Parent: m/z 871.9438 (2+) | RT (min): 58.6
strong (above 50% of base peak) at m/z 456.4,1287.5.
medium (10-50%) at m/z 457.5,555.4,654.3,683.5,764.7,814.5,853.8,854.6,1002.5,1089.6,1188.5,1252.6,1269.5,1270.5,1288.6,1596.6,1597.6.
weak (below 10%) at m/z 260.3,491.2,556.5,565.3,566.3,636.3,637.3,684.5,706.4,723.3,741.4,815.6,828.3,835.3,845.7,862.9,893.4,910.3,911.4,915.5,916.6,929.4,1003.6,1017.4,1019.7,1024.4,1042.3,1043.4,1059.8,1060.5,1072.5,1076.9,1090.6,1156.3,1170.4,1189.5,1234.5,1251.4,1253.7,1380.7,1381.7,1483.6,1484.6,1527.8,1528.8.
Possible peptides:
* SQFQYSSTMQVPVLK (0.99)
Modified residues: none
Calculated mass: 1741.8709 Da
Error: +1.2 ppm
Bond coverage: 12 of 14
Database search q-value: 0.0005
Protein match: Large ribosomal subunit protein uL5 (rplE, Q8A488)
Precursor neutral mass: 1741.873 Da
Residues the ladder does not order: S1-Q2, P12-V13
Ion assignments: b11+ = 1287.5; y4+ = 456.4; b11+ M+1 = 1288.6; y11+ = 1252.6; b11-H2O+ = 1269.5; y10+ = 1089.6; y13++ = 764.7; y5+ = 555.4; b11-H2O+ M+1 = 1270.5; b14+ = 1596.6; b10+ = 1188.5; y6+ = 683.5; y4+ M+1 = 457.5; b14+ M+1 = 1597.6; y7+ = 814.5; b5+ = 654.3; y9+ = 1002.5; y10+ M+1 = 1090.6; y11+ M+1 = 1253.7; b13+ = 1483.6; b9+ = 1060.5; y12+ = 1380.7; y8+ = 915.5; b13+ M+1 = 1484.6; b6+ = 741.4; b5-NH3+ = 637.3; b10+ M+1 = 1189.5; b8+ = 929.4; y9+ M+1 = 1003.6; b7+ = 828.3; b4+ = 491.2; b9-H2O+ = 1042.3; y5+ M+1 = 556.5; y12+ M+1 = 1381.7; y7+ M+1 = 815.6; y2+ = 260.3; b10-H2O+ = 1170.4; y13+ M+1 = 1528.8; y13+ = 1527.8; y6+ M+1 = 684.5; y10-NH3+ = 1072.5; b5-H2O+ = 636.3; b6-H2O+ = 723.3; y8+ M+1 = 916.6

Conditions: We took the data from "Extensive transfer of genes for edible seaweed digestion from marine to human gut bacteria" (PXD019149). The sample analysed here came from Bacteroides thetaiotaomicron. Recorded for this sample: strain: 3731. Cleavage enzyme: trypsin. Fragment spectra were generated by CID and measured on LTQ Orbitrap Classic. Fragment m/z values are accurate only to about 0.5.